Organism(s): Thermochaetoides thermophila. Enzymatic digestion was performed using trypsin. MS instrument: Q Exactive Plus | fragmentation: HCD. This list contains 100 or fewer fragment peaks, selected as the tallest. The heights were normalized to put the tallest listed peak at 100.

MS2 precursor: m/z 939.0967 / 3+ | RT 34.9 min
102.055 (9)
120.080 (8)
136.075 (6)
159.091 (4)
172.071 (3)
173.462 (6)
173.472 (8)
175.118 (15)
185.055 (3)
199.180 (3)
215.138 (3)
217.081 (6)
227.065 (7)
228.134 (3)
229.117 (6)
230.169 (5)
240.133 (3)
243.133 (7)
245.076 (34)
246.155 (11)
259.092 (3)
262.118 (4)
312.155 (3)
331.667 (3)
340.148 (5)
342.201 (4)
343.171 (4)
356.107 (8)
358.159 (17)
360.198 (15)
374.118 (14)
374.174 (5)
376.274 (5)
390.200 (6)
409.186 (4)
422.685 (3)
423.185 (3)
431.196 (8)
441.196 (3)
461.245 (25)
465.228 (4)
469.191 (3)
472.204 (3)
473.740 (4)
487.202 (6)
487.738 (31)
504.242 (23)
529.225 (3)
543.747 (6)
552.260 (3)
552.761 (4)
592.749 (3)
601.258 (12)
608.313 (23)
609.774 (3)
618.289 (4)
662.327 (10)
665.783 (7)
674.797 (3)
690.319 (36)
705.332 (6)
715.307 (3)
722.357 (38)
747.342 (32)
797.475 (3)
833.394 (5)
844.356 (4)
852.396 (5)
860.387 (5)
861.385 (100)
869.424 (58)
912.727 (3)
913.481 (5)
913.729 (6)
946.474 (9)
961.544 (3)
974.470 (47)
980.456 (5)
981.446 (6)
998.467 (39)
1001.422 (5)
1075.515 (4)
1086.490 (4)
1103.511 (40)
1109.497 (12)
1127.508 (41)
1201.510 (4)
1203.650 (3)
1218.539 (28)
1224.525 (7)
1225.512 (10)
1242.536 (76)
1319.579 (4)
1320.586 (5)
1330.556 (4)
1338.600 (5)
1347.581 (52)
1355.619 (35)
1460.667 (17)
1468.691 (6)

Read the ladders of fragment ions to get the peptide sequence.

Charge 3+ and m/z 939.0967 put the neutral mass of the precursor at 2814.268 Da.

Start at 19.018 (water plus a proton) and follow the y series from the C-terminus:
y1 175.118: +156.100 = R
y2 246.155: +71.037 = A
y3 360.198: +114.043 = N
y4 461.245: +101.047 = T
y5 608.313: +147.068 = F
y6 722.357: +114.044 = N
y7 869.424: +147.067 = F
y8 998.467: +129.043 = E
y9 1127.508: +129.041 = E
y10 1242.536: +115.028 = D
y11 1355.619: +113.083 = L/I
y12 1468.691: +113.072 = L/I
Last y ion to MH+: 1346.58 = an unread stretch

b ladder as read from the N-terminus, with a proton (1.007) as the base:
b1 390.200: +389.193 = C(+57.02) with the terminal +229.16
b2 504.242: +114.042 = N
b3 690.319: +186.077 = W
b4 747.342: +57.023 = G
b5 861.385: +114.043 = N
b6 974.470: +113.085 = L/I
b7 1103.511: +129.041 = E
b8 1218.539: +115.028 = D
b9 1347.581: +129.042 = E
b10 1460.667: +113.086 = L/I

We match the spectrum to (tmt)-C(cam)NWGNLEDELLDEEFNFTNAR, calculated mass 2814.276 Da. Note that the steps do not separate L from I.

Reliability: firm
Annotated peaks: 861.385 = b5; 1242.536 = y10; 869.424 = y7; 1347.581 = b9; 974.470 = b6; 1127.508 = y9; 1103.511 = b7; 998.467 = y8; 722.357 = y6; 690.319 = b3; 1355.619 = y11; 245.076 = internal ED; 747.342 = b4; 1218.539 = b8; 461.245 = y4; 504.242 = b2; 608.313 = y5; 358.159 = internal LED; 1460.667 = b10; 360.198 = y3; 175.118 = y1; 374.118 = internal EDE; 1109.497 = y9-H2O; 246.155 = y2; 662.327 = a3; 1225.512 = y10-NH3; 946.474 = a6; 102.055 = E immonium; 120.080 = F immonium; 356.107 = internal EDE-H2O; 227.065 = internal ED-H2O; 1224.525 = y10-H2O; 243.133 = internal LE; 487.202 = internal LEDE; 705.332 = y6-NH3; 229.117 = internal LD; 217.081 = internal ED-CO; 1468.691 = y12; 390.200 = b1; 981.446 = y8-NH3; 852.396 = y7-NH3; 230.169 = cleaved tag; 1320.586 = a9 iso1; 833.394 = a5; 1338.600 = y11-NH3; 980.456 = y8-H2O; 340.148 = internal LED-H2O; 1319.579 = a9; 1201.510 = b8-NH3; 262.118 = internal FN; 1330.556 = b9-NH3; 409.186 = internal FNF; 343.171 = y3-NH3; 1086.490 = b7-NH3; 1075.515 = a7; 342.201 = internal LLD; 159.091 = W immonium; 844.356 = b5-NH3; 215.138 = internal LE-CO; 228.134 = internal NL; 259.092 = internal EE; 172.071 = internal GN; 472.204 = internal NLED